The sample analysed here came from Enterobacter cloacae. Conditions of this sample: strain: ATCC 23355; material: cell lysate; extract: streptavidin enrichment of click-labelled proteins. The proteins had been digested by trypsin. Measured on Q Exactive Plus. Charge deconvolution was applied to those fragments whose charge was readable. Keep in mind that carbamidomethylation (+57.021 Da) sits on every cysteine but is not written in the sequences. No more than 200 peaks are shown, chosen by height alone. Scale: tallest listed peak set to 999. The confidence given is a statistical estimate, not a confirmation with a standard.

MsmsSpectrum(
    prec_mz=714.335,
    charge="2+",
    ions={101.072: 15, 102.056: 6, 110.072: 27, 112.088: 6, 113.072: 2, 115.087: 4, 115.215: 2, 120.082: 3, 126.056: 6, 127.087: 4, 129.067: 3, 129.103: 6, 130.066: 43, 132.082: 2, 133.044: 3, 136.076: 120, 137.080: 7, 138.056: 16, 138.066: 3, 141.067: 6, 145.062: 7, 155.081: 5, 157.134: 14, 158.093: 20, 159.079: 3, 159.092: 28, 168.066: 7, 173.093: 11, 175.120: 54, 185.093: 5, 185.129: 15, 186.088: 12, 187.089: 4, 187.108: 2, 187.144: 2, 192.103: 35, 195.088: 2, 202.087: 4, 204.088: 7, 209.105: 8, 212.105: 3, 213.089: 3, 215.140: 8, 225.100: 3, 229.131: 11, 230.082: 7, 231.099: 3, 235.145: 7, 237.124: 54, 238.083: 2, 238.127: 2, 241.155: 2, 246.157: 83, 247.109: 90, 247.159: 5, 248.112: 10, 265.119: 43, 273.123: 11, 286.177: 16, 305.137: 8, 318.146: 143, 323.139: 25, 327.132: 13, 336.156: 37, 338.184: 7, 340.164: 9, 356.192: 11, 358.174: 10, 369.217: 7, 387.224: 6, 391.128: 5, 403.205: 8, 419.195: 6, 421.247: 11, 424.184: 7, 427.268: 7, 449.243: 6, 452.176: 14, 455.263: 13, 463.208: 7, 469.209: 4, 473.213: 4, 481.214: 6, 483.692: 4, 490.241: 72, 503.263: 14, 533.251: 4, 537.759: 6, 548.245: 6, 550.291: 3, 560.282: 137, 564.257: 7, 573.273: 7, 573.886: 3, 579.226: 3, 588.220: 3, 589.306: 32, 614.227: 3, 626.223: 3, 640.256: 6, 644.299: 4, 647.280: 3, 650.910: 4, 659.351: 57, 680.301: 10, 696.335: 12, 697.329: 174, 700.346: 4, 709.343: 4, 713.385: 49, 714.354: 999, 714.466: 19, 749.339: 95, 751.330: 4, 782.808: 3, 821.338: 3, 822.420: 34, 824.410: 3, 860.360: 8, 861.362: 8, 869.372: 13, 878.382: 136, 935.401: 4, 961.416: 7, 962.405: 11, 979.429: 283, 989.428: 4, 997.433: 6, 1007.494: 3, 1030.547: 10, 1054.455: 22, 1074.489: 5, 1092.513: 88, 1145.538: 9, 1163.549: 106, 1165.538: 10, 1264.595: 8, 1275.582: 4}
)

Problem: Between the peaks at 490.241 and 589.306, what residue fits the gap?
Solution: The observed gap, 99.065, agrees with the residue mass of valine (V), 99.068.

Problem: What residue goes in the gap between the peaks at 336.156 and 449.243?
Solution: The peaks are 113.087 apart, matching leucine or isoleucine (L/I) with residue mass 113.084.

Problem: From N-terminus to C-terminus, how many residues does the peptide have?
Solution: Its length is 12 residues.

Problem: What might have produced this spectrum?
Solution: YTALTECVSNNR, 99%

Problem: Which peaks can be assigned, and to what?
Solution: immonium E 102.056, immonium R-NH3 112.088, immonium C(cam) 133.044, immonium Y 136.076, immonium Y 13C 137.080, int(TA-H2O) 155.081, int(AL-CO) 157.134, y1-NH3 158.093, int(TA) 173.093, y1 175.120, int(AL) 185.129, int(VS) 187.108, int(LT-CO) 187.144, int(TE-H2O) 213.089, int(LT) 215.140, int(TE) 231.099, a2 237.124, a2 13C 238.127, b2-H2O 247.109, b2-H2O 13C 248.112, b2 265.119, int(TAL) 286.177, b3-H2O 318.146, b3 336.156, int(TALT) 387.224, int(TEC) 391.128, y3 403.205, a4 421.247, b4 449.243, y4-NH3 473.213, y8-H2O 2+ 481.214, y4 490.241, y9-H2O 2+ 537.759, b5 550.291, y10-H2O 2+ 573.273, y5 589.306, y6 749.339, y7-NH3 861.362, y7 878.382, y8-H2O 961.416, y8-NH3 962.405, y8 979.429, y9 1092.513, y10-H2O 1145.538, y10 1163.549, y11 1264.595

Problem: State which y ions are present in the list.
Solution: y1, y3, y4, y5, y6, y7, y8, y9, y10 and y11.